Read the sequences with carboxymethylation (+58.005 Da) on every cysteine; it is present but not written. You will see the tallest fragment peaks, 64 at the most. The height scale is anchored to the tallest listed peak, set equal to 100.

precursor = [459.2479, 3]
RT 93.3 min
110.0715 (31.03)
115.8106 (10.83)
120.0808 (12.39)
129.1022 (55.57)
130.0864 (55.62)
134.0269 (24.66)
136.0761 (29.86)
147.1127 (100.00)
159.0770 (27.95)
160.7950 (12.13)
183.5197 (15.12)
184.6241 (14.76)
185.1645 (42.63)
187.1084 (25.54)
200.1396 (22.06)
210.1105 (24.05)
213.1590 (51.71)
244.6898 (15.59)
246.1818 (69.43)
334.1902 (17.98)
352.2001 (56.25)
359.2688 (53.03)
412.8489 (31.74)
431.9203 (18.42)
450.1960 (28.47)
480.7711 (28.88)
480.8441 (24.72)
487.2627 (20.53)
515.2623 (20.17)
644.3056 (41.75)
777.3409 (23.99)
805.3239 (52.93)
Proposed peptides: {"TLHYECIVLVK": 0.99}
Elemental formula: C63H102N14O18S
Precursor error: +0.1 ppm
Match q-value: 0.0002
Protein match: ADP-sugar pyrophosphatase (NUDT5, Q9UKK9)
Residues: 71-81
Species: Homo sapiens
Residues the ladder does not order: T1-H3, I7-V8
Interpreted peaks: 110.07 [H immonium], 129.10 [y1-H2O], 130.09 [y1-NH3], 136.08 [Y immonium], 147.11 [y1], 185.16 [int IV-CO], 213.16 [int IV], 246.18 [y2], 334.19 [b3-H2O], 352.20 [b3], 359.27 [y3], 487.26 [int CIVL], 515.26 [b4], 644.31 [b5], 805.32 [b6]

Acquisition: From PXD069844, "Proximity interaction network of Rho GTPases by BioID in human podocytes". Taxonomy: Homo sapiens. Enzymatic digestion was performed using trypsin. Instrument of acquisition: Orbitrap Fusion.